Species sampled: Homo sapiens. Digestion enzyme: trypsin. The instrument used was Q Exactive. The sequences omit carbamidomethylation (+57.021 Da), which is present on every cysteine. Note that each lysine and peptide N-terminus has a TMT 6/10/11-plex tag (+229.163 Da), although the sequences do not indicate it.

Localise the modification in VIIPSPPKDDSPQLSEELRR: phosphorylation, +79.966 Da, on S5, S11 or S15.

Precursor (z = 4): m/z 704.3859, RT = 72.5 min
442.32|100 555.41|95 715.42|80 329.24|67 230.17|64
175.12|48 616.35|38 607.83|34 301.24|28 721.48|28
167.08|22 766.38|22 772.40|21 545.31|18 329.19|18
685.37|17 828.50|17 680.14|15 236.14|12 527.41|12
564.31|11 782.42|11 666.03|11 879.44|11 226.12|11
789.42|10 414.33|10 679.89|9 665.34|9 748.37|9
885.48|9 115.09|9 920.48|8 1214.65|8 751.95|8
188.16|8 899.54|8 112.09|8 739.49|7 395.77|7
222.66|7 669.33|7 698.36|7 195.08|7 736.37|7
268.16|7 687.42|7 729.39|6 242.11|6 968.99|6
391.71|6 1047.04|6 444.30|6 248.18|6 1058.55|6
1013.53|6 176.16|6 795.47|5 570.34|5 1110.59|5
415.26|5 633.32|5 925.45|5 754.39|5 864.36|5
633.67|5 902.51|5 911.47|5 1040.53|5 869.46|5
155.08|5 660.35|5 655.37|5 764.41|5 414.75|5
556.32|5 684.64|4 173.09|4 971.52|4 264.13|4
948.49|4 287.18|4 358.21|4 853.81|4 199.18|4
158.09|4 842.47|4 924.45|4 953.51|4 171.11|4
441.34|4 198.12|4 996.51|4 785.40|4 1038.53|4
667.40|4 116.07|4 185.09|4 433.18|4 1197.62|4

S5 fits y10++ at 607.83, y11++ at 665.34 and y15+++ at 666.03; the alternative, S11, fails to. The modification must be on S5, not on S15, to fit y9++ at 564.31, y10++ at 607.83 and y15+++ at 666.03. site: S5 | peptide: VIIPS[Phospho]PPKDDSPQLSEELRR.

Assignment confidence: 0.99
Peak identities: 175.12 y1, 444.30 y3, 222.66 y3++, 287.18 y4++, 789.42 y6, 902.51 y7, 564.31 y9++, 1214.65 y10, 607.83 y10++, 665.34 y11++, 633.67 y14+++, 666.03 y15+++, 329.24 b1, 442.32 b2, 555.41 b3, 158.09 y1-NH3, 556.32 y4-NH3, 772.40 y6-NH3, 885.48 y7-NH3, 1110.59 y9-NH3, 1197.62 y10-NH3, 721.48 b5-H3PO4, 751.95 b10-H3PO4++, 795.47 b11-H3PO4++, 948.49 b13-NH3++, 301.24 a1, 414.33 a2, 527.41 a3, 679.89 prec-H3PO4++++, 167.08 int. SP-H2O, 185.09 int. SP, 198.12 int. PQ-CO, 226.12 int. PQ, 570.34 int. PKD, 667.40 int. PPKD, 685.37 int. PKDD, 782.42 int. PPKDD, 869.46 int. PPKDDS, 112.09 imm R-NH3, 230.17 cleaved tag, 680.14 prec-H3PO4++++ 13C